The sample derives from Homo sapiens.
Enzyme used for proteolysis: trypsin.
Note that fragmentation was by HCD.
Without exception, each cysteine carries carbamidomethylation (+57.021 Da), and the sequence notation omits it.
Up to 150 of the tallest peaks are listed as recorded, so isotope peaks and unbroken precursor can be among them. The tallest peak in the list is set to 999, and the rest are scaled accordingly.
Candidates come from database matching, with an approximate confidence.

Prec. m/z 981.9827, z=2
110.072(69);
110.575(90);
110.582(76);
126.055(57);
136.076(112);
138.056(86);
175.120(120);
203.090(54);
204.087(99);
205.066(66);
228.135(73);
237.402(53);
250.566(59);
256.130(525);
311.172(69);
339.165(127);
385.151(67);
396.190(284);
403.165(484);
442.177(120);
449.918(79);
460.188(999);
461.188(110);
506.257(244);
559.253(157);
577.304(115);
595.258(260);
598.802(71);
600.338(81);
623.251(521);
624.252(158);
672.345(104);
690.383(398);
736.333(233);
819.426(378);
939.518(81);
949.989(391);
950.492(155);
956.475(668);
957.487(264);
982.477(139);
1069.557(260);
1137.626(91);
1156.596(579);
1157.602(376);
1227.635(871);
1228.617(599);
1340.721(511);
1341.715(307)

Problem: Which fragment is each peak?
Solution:
175.12  y1
506.26  y4
577.30  y5
690.38  y6
819.43  y7
956.48  y8
1069.56  y9
1156.60  y10
1227.64  y11
1340.72  y12
403.17  b3
460.19  b4
623.25  b5
736.33  b6
385.15  b3-H2O
442.18  b4-H2O
595.26  a5
110.07  H immonium
136.08  Y immonium
461.19  b4 isotope
624.25  b5 isotope
1157.60  y10 isotope
1341.72  y12 isotope

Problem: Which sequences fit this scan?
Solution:
1. [Carbamyl]-N[Deamidated]IMGYIASLHELATTER	99%

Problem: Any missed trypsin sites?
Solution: No, none.